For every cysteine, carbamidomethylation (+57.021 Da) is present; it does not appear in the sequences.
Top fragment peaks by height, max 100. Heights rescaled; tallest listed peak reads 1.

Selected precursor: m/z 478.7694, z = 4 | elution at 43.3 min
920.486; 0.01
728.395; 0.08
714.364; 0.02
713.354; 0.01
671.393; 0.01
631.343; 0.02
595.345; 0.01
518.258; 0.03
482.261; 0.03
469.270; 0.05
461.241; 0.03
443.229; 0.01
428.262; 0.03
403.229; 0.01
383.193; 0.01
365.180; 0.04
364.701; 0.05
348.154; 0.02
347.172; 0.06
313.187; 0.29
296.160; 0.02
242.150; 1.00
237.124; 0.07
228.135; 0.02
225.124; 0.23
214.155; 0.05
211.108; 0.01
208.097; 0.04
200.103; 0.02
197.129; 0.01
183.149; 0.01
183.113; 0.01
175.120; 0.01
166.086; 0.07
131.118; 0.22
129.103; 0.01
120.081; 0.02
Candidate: VTTALHQLKPGDTVYLR
Conf.: 0.60
Observed mass: 1911.048 Da
Assignments: 175.12: y1, 183.11: b2-H2O, 631.34: b12²⁺, 920.49: y8

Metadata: Biological source: Moorella thermoacetica ATCC 39073. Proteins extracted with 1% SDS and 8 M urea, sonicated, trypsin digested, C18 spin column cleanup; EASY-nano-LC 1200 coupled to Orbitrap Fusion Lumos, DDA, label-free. Recorded for this sample: strain: ATCC 39073. The enzyme used for digestion was trypsin. These are HCD spectra acquired on Orbitrap Fusion Lumos.